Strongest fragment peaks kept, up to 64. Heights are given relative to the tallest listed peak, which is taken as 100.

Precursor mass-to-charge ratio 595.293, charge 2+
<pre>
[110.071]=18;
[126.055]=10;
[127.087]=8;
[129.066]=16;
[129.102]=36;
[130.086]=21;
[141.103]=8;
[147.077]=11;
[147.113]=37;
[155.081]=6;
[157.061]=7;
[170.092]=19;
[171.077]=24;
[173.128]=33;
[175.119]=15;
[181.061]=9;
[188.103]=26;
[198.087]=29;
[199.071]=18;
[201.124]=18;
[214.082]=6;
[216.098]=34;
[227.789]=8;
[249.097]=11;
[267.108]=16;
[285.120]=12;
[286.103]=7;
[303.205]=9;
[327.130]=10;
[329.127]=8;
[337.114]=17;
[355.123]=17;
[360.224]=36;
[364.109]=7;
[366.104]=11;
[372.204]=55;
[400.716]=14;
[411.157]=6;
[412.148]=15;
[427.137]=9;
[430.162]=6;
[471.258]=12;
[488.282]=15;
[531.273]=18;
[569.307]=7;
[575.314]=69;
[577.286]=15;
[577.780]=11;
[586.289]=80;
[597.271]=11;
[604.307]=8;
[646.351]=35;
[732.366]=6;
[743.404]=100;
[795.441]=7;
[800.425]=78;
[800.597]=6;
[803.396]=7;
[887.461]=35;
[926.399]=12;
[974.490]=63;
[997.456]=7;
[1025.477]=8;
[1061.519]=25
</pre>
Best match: QSSSGPASQGGVK
ID confidence: 0.99
Mods: none
Formula: C47H80N16O20
Protein: Negative elongation factor E (Nelfe, P19426)
Protein positions: 35-47
Fragment matches:
127.087 internal GP-CO
129.102 y1-H2O
130.086 y1-NH3
147.113 y1
155.081 internal GP
188.103 a2
198.087 b2-H2O
199.071 b2-NH3
216.098 b2
285.120 b3-H2O
286.103 b3-NH3
303.205 y3
360.224 y4
372.204 y8++
400.716 y9++
471.258 y5-NH3
488.282 y5
575.314 y6
586.289 prec-H2O++
646.351 y7
743.404 y8
800.425 y9
887.461 y10
926.399 b11-H2O
974.490 y11
1061.519 y12

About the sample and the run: Sample source (organism): Mus musculus. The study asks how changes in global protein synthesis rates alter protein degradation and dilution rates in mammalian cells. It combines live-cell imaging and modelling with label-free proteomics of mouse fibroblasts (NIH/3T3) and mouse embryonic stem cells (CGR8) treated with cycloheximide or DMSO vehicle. Proteins were digested with trypsin. Run on Orbitrap Exploris 480, fragmented with HCD.